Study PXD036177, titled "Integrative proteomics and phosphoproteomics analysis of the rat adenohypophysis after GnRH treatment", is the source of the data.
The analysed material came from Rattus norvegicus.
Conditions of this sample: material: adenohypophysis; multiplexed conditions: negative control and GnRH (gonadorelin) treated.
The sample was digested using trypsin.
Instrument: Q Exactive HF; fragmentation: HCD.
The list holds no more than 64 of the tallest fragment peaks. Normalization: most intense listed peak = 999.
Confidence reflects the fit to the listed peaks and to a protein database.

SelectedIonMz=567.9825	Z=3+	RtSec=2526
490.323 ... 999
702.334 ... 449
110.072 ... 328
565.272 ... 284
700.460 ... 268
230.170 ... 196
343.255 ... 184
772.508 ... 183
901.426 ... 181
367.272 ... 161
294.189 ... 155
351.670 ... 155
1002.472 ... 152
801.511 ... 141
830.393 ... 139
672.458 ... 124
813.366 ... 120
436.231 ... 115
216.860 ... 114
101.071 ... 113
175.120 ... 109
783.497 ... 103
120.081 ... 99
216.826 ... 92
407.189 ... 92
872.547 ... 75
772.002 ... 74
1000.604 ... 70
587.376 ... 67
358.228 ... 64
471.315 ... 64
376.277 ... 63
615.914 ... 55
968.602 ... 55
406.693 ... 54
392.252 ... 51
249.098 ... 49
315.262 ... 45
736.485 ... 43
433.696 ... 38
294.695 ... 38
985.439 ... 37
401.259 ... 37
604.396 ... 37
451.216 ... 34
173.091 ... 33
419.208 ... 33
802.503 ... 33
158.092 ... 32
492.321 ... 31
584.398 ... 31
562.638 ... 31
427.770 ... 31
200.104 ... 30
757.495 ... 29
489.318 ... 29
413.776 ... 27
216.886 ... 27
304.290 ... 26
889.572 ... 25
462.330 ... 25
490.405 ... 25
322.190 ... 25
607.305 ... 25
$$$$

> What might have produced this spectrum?
[TMT6plex]-LFPLTAQHENFR
Confidence: high
Other possibilities: none found

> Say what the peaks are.
490.323 → b2
702.334 → y5
110.072 → imm H
565.272 → y4
700.460 → b4
230.170 → cleaved tag
343.255 → b1
901.426 → y7
351.670 → y5²⁺
1002.472 → y8
801.511 → b5
830.393 → y6
813.366 → y6-NH3
436.231 → y3
101.071 → imm Q
175.120 → y1
783.497 → b5-H2O
120.081 → imm F
407.189 → y6-NH3²⁺
872.547 → b6
1000.604 → b7
587.376 → b3
406.693 → y6-H2O²⁺
315.262 → a1
985.439 → y8-NH3
451.216 → y7²⁺
173.091 → internal TA
419.208 → y3-NH3
158.092 → y1-NH3
200.104 → internal AQ
462.330 → a2
322.190 → y2

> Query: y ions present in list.
y1, y2, y3, y4, y5, y6, y7 and y8.

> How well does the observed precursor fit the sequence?
+3.3 ppm, based on a calculated m/z of 567.9807.

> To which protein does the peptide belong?
Ubiquitin carboxyl-terminal hydrolase isozyme L1 (Uchl1, Q00981), residues 52 to 63.

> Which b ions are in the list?
b1, b2, b3, b4, b5, b6 and b7.